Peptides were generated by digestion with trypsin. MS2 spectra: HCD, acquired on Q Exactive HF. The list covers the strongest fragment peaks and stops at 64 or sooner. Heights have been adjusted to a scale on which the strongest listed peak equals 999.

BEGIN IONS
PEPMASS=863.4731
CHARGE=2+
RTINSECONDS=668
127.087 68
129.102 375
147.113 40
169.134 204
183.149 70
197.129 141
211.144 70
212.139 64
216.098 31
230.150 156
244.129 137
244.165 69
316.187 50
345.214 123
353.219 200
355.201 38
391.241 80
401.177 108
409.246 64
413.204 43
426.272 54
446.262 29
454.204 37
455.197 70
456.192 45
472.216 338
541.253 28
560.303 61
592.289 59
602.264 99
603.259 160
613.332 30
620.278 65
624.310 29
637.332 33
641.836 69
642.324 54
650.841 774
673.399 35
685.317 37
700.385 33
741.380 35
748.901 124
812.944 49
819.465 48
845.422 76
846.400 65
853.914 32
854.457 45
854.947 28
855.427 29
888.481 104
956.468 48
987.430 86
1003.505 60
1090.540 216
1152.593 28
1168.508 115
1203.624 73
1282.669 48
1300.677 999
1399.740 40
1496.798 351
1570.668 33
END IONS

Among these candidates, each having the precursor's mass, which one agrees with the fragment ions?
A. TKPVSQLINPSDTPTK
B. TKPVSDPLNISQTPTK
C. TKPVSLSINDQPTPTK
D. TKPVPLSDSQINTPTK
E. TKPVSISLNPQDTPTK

Candidate D: TKPVPLSDSQINTPTK. Ion types: b and y; matched: 12 for A, 13 for B, 12 for C, 16 for D and 12 for E.

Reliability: 0.99
Peaks accounted for: 147.113 [y1] | 345.214 [y3] | 446.262 [y4] | 560.303 [y5] | 888.481 [y8] | 1003.505 [y9] | 1090.540 [y10] | 1203.624 [y11] | 1300.677 [y12] | 650.841 [y12^2] | 1399.740 [y13] | 1496.798 [y14] | 748.901 [y14^2] | 812.944 [y15^2] | 230.150 [b2] | 426.272 [b4] | 129.102 [y1-H2O] | 1282.669 [y12-H2O] | 641.836 [y12-H2O^2] | 642.324 [y12-NH3^2] | 212.139 [b2-H2O] | 409.246 [b4-NH3] | 169.134 [internal PV-CO] | 183.149 [internal PL-CO] | 197.129 [internal PV] | 211.144 [internal PL] | 216.098 [internal SQ] | 413.204 [internal PLSD]